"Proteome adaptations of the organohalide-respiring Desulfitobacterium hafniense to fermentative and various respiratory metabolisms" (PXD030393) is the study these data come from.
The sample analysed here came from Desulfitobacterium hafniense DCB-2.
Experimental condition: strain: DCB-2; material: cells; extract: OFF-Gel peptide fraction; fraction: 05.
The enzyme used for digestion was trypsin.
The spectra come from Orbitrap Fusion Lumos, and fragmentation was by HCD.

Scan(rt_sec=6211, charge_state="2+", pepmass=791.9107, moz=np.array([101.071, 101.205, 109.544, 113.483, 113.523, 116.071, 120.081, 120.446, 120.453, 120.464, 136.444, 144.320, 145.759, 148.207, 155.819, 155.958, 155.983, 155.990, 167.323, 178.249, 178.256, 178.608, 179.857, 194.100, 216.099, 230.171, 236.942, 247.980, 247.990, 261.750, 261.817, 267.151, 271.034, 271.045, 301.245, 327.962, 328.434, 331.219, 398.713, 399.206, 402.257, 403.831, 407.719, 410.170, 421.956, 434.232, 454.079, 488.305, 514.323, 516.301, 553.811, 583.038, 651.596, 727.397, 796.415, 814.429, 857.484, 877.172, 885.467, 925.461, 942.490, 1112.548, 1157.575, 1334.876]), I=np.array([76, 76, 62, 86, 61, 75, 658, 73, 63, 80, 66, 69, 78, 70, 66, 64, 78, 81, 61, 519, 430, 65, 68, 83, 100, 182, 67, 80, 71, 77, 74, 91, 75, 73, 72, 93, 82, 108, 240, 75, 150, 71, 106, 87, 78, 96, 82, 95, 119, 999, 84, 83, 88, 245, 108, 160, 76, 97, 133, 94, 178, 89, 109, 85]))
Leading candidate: [+229.1629]-TANPNSAGSQFFL, 99%
Formula: C68[13C]4H108N17[15N]O22
Monoisotopic mass: 1581.7990 Da
Share of listed intensity explained: 42%
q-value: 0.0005
Measured neutral mass: 1581.807 Da
Peptide ends: one end was not made by the enzyme
Annotation: b3 = 516.301; immonium F = 120.081; b5 = 727.397; tag ion = 230.171; b8 = 942.490; b6 = 814.429; b2 = 402.257; b7 = 885.467; b10 = 1157.575; b6-H2O = 796.415; b1 = 331.219; internal-SAG = 216.099; a3 = 488.305; b8-NH3 = 925.461; immonium Q = 101.071